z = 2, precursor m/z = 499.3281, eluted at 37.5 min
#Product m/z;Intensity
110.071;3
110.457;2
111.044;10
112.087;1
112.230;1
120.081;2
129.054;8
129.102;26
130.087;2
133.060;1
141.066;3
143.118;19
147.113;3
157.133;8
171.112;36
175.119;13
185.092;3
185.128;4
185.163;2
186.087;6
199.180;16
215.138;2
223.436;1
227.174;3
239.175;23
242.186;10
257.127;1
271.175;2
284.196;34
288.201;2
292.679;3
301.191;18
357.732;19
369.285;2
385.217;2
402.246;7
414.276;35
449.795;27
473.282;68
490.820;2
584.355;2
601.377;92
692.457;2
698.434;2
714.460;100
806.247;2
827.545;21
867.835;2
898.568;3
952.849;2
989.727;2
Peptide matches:
- VAILKANLR, 99%
Modifications: none
Elemental formula: C45H84N14O11
Mass error: -2.8 ppm
Intensity explained: 83%
Protein: Transitional endoplasmic reticulum ATPase (VCP, P55072)
Location: 654-662
Protein's organism: Homo sapiens
Measured neutral mass: 996.642 Da
Residues whose order the peaks leave open: none
Ion assignments: 175.12 [y1], 288.20 [y2], 402.25 [y3], 473.28 [y4], 601.38 [y5], 301.19 [y5^2+], 714.46 [y6], 357.73 [y6^2+], 827.55 [y7], 414.28 [y7^2+], 449.80 [y8^2+], 171.11 [b2], 284.20 [b3], 271.18 [y2-NH3], 385.22 [y3-NH3], 584.36 [y5-NH3], 292.68 [y5-NH3^2+], 143.12 [a2], 157.13 [AI-CO internal], 185.13 [AI internal], 186.09 [AN internal], 199.18 [IL-CO internal], 227.17 [IL internal], 242.19 [LK internal], 112.09 [Imm-R-NH3]

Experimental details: The sample was sourced from Homo sapiens. Cleaved with trypsin. For these spectra the fragmentation method was HCD.